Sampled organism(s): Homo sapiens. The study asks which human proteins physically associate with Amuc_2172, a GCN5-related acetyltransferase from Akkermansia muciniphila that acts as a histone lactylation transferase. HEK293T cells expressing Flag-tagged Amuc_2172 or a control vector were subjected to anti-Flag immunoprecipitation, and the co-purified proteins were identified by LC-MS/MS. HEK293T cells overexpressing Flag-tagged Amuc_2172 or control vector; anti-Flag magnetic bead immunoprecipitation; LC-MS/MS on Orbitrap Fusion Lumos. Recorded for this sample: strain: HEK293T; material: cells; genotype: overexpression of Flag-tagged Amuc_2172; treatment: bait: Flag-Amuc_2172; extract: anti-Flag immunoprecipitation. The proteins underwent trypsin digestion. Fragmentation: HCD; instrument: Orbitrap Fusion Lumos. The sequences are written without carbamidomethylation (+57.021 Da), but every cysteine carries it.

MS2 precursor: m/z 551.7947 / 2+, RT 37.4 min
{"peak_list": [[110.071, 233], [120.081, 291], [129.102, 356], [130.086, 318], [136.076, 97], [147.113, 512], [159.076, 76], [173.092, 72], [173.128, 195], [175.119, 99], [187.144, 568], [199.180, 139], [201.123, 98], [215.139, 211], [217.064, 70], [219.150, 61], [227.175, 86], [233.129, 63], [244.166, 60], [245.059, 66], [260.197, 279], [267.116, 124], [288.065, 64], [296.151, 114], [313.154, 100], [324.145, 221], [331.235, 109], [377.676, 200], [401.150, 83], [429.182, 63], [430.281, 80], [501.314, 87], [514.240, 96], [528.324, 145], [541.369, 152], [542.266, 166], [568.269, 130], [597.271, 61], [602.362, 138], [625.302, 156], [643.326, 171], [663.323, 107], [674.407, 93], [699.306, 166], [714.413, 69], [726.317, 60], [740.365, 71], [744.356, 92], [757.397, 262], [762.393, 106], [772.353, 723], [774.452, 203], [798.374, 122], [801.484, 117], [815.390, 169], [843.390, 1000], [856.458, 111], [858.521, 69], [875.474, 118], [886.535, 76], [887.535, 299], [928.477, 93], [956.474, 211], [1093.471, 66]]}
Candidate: M(+15.99)D(-18.01)AILTEAIK 0.90
Formula: C48H83N11O16S; Precursor mass error: +0.8 ppm; Share of listed intensity explained: 40%; Protein: Heterochromatin protein 1-binding protein 3 (HP1BP3, Q5SSJ5); Protein positions: 161-170; Order not shown by the fragments: M1-D2, A3-I4, T6-E7
Annotated peaks:
  147.11 y(1) +K
  260.20 y(2) +I
  331.24 y(3) +A
  674.41 y(6) +LTE
  858.52 y(8) +AI
  245.06 b(2) +M(+15.99)D(-18.01)
  429.18 b(4) +AI
  542.27 b(5) +L
  772.35 b(7) +TE
  843.39 b(8) +A
  956.47 b(9) +I
  129.10 y(1)-18
  130.09 y(1)-17
  625.30 b(6)-18
  217.06 a(2)
  744.36 a(7)
  928.48 a(9)